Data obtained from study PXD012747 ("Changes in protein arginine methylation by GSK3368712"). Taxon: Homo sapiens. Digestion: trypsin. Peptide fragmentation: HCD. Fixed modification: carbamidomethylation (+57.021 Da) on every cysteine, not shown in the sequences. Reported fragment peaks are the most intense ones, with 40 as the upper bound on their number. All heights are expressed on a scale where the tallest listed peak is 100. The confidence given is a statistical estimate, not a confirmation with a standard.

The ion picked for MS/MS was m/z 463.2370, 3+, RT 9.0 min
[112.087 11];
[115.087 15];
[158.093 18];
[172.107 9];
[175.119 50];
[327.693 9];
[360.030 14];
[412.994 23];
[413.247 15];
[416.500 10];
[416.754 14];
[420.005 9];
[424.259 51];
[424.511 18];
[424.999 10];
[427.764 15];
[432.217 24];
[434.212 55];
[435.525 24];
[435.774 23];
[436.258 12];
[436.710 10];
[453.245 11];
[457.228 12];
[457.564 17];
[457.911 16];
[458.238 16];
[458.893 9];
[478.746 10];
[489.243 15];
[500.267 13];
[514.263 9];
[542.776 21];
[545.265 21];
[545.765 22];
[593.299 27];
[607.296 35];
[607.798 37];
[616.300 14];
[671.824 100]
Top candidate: GGR(me2)GGGR(me2)GGMGAGER (0.85)
Molecular formula: C53H94N24O18S | Mass error: -0.5 ppm | Intensity explained: 36% | Backbone bonds with an ion: 7 of 14 | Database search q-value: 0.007 | Protein match: Isoform 3 of RNA-binding protein EWS (EWSR1, Q01844-3) | Residues: 315-329 | Protein's organism: Homo sapiens | Precursor neutral mass: 1386.689 Da | Residues the ladder does not order: G1-R3, G4-R7, G8-M10
Peaks accounted for:
112.087,Imm-R-NH3
158.093,y1-NH3
175.119,y1
327.693,b7++
432.217,y4
457.564,p-NH3+++
478.746,b11++
489.243,y5
514.263,b12++
542.776,b13++
545.265,y12++
545.765,y12++ isotope
607.296,b14++
607.798,b14++ isotope